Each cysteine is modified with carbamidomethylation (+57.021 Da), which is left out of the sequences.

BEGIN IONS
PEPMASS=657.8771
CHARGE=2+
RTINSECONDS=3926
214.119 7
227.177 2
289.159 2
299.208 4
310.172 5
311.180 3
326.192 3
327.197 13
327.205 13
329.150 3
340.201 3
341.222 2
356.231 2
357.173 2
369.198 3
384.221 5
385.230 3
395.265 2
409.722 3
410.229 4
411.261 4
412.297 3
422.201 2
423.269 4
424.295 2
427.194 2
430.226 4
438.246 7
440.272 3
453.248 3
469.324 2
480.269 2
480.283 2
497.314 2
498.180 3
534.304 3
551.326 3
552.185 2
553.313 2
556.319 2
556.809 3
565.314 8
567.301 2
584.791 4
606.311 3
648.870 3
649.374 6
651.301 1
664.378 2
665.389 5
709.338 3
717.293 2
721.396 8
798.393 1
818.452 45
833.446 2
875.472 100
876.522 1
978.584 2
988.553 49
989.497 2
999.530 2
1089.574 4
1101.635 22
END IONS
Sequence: NVLLGPGVNIYR
Estimated confidence: 99%
Molecular formula: C60H99N17O16; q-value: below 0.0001; Neutral mass: 1313.740 Da
Peaks accounted for: [(875.47, "y8+"), (988.55, "y9+"), (818.45, "y7+"), (1101.64, "y10+"), (327.21, "b3+"), (565.31, "y4+"), (721.40, "y6+"), (214.12, "b2+"), (438.25, "y8++"), (649.37, "precursor-NH3++"), (310.17, "b3-NH3+"), (299.21, "a3+"), (423.27, "b4-NH3+"), (648.87, "precursor-H2O++"), (409.72, "y7++"), (551.33, "y10++"), (227.18, "int LL"), (480.28, "b5-NH3+"), (664.38, "y5+"), (497.31, "b5+")]

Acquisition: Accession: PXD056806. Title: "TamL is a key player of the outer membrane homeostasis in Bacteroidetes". The specimen is from Flavobacterium johnsoniae. Proteins were digested with trypsin. Data were collected on timsTOF Pro.